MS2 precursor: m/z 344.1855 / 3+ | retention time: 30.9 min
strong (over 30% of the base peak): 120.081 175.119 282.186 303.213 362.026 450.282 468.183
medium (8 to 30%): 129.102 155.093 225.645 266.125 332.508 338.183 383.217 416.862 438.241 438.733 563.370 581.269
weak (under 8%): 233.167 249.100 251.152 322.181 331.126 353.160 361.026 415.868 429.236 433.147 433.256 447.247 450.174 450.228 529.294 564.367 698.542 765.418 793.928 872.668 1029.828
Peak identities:
175.119  y1
303.213  y2
450.282  y3
225.645  y3^2
563.370  y4
282.186  y4^2
765.418  y6
383.217  y6^2
447.247  y7^2
266.125  b2
353.160  b3
468.183  b4
581.269  b5
433.256  y3-NH3
438.241  y7-H2O^2
438.733  y7-NH3^2
249.100  b2-NH3
450.174  b4-H2O
338.183  precursor-H2O^3
331.126  int QSD
120.081  F immonium
Assignment: HQSDLFKR
Certainty: high, 99%
Modified residues: none | Elemental formula: C45H71N15O13 | Precursor mass error: -0.9 ppm | Matched intensity: 72% | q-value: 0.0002 | Protein match: Large ribosomal subunit protein eL32B (rpl3201, O42935) | Taxon: Schizosaccharomyces pombe | Precursor neutral mass: 1029.535 Da | Residues the ladder does not order: none

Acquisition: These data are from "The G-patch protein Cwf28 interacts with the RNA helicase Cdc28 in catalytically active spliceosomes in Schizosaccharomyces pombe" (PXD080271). The material is from Schizosaccharomyces pombe. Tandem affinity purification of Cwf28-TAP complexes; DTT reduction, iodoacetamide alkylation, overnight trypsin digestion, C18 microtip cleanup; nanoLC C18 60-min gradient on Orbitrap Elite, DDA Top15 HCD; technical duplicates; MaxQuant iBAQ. Digestion of the proteins employed trypsin. Instrument used: LTQ Orbitrap Elite. Fragmentation used: HCD.